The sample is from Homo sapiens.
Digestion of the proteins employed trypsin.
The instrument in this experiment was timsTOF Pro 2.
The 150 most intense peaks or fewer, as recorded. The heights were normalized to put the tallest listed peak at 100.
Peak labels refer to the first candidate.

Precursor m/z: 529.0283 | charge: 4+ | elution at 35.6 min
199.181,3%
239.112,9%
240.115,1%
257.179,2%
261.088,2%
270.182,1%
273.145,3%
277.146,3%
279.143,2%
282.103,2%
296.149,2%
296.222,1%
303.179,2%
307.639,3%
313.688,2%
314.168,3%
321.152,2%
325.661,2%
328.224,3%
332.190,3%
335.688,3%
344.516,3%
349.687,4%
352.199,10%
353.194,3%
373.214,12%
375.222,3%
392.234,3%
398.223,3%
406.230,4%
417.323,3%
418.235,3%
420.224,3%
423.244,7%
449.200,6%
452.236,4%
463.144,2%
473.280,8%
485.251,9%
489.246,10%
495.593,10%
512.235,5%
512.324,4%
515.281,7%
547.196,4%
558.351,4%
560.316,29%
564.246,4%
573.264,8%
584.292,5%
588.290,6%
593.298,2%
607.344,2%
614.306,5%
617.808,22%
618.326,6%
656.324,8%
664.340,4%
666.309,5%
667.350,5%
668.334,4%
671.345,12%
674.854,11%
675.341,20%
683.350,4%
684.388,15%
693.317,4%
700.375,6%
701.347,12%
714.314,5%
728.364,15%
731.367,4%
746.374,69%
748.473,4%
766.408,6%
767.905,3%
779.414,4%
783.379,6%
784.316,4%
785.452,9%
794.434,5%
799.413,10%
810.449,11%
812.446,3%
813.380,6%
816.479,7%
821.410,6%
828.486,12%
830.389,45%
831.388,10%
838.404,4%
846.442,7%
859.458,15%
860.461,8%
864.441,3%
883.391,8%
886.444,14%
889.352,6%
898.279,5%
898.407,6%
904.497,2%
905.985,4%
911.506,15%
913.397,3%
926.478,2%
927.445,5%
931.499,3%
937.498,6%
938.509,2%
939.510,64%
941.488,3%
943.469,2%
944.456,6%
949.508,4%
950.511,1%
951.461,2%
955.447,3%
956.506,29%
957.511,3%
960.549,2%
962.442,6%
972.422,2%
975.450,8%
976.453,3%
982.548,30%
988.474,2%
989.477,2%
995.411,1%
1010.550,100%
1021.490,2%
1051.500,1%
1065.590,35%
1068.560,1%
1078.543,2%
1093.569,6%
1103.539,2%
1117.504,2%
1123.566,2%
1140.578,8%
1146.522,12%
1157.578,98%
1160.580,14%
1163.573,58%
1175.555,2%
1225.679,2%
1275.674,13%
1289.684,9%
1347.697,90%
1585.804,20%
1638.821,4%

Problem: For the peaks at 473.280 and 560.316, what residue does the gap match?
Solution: That is a gap of 87.036, so it matches serine (S) (residue mass 87.032).

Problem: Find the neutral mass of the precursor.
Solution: A neutral mass of 2112.084 Da follows from (m/z − 1.00728) × 4.

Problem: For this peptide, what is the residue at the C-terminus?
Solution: Arginine, i.e. R.

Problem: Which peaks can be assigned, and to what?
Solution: 277.15 b4-NH3++, 349.69 b5++, 406.23 b6++, 473.28 y4+, 560.32 y5+, 675.34 y6+, 728.36 y7-H2O+, 746.37 y7+, 794.43 b6-NH3+, 859.46 y8+, 860.46 y8+ iso1, 939.51 b7+, 956.51 y9+, 957.51 y9+ iso1, 982.55 a8+, 1010.55 b8+, 1103.54 y10+, 1157.58 b9+

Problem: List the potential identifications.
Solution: RRQEQIQAM(+15.99)PLADSQAVR - confident, 99%

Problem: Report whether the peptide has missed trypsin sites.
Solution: Uncut after R1 and R2; total 2.

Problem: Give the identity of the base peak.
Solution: The ion b8+ gives the peak at m/z 1010.550; it corresponds to the first 8 residues (RRQEQIQA), charge 1+.

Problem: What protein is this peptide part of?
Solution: Plectin (PLEC, Q15149), residues 1365 to 1382.

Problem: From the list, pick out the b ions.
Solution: b5, b6, b7, b8 and b9.